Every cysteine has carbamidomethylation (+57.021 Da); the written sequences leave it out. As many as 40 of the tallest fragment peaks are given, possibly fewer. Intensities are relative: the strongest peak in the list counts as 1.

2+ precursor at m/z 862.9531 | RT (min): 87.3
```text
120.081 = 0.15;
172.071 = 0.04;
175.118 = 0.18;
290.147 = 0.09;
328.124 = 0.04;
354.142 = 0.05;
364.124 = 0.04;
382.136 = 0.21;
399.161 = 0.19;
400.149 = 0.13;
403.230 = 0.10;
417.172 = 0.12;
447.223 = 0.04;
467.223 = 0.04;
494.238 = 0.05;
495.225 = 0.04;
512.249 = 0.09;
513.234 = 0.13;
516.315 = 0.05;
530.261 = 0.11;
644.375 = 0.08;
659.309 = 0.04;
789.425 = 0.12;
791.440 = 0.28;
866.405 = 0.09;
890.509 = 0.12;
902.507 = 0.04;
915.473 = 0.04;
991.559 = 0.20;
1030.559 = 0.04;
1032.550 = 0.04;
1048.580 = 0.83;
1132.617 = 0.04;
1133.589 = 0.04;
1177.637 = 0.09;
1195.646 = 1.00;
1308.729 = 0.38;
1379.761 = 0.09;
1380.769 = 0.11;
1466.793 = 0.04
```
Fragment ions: {"175.118": "y1", "290.147": "y2", "403.230": "y3", "516.315": "y4", "644.375": "y5", "791.440": "y6", "890.509": "y7", "991.559": "y8", "1048.580": "y9", "1195.646": "y10", "1308.729": "y11", "1379.761": "y12", "1466.793": "y13", "172.071": "b2", "417.172": "b5", "530.261": "b6", "1030.559": "y9-H2O", "1177.637": "y10-H2O", "328.124": "b4-H2O", "399.161": "b5-H2O", "400.149": "b5-NH3", "512.249": "b6-H2O", "513.234": "b6-NH3", "659.309": "b7-H2O", "120.081": "imm F", "1380.769": "y12 isotope"}
Best candidate: GNSSAIFGTVFQLLDR
Chance of being right: 99%
PTMs: none
Chemical formula: C77H121N21O24
Precursor mass error: +1.3 ppm
Intensity explained: 84%
Bond coverage: 14 of 15
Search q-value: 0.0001
Protein: LlaI.2 protein (llaI.2, P72665)
Protein positions: 216-231
Organism: Synechocystis sp.
Neutral mass: 1723.892 Da
Order not fixed by the main ion series: G1-N2

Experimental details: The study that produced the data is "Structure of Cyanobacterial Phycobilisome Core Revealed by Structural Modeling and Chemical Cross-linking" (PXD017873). The biological material was derived from Synechocystis sp. PCC 6803 substr. GT-S. Sample details: treatment: BS3 chemical cross-linking. The peptides come from proteins digested with trypsin. Acquired on Q Exactive HF.